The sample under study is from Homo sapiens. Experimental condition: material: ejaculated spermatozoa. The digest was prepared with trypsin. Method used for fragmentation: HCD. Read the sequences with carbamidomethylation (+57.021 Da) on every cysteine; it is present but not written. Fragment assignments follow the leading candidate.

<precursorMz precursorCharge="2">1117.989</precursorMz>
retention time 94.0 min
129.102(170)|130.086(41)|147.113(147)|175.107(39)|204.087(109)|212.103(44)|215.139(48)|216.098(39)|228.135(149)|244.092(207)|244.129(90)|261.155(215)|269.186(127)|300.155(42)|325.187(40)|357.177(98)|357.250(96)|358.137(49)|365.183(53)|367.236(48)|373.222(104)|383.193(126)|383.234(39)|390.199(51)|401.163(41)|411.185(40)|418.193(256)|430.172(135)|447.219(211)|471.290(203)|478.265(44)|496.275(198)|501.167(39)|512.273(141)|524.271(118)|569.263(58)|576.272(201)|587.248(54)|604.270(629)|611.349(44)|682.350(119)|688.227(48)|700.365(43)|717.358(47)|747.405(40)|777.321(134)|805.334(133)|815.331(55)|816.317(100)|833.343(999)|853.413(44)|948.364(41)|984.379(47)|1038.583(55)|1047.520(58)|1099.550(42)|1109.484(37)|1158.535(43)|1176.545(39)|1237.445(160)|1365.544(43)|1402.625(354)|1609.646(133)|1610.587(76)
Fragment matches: y(7) = 833.34, b(11) = 1402.63, y(2) = 261.16, y(4) = 447.22, internal NE = 244.09, y(5) = 576.27, y(1)-H2O = 129.10, y(10) = 1237.45, internal LN = 228.14, y(1) = 147.11, b(4) = 512.27, internal PFKCED = 777.32, y(13)++ = 805.33, y(13) = 1609.65, b(2) = 269.19, internal PFK = 373.22, y(7)-NH3 = 816.32, internal LNE = 357.18, y(2)-NH3 = 244.13, y(7)-H2O = 815.33, y(3) = 390.20, internal NEN = 358.14, b(7)-NH3 = 853.41, internal NP = 212.10, y(11) = 1365.54, y(8) = 948.36, y(1)-NH3 = 130.09, internal NE-CO = 216.10, b(3) = 383.23, precursor-NH3++ = 1109.48
Candidate: [Acetyl]-LLNENPFKCEDPCEGENK 99%
Modifications: acetylation on the N-terminus | Calculated monoisotopic mass: 2233.9620 Da | Backbone bonds with an ion: 13 of 17 | Protein: A-kinase anchor protein 4 (AKAP4, Q5JQC9) | Measured neutral mass: 2233.963 Da | Order not fixed by the main ion series: L1-L2, P6-F7, C9-E10, P12-C13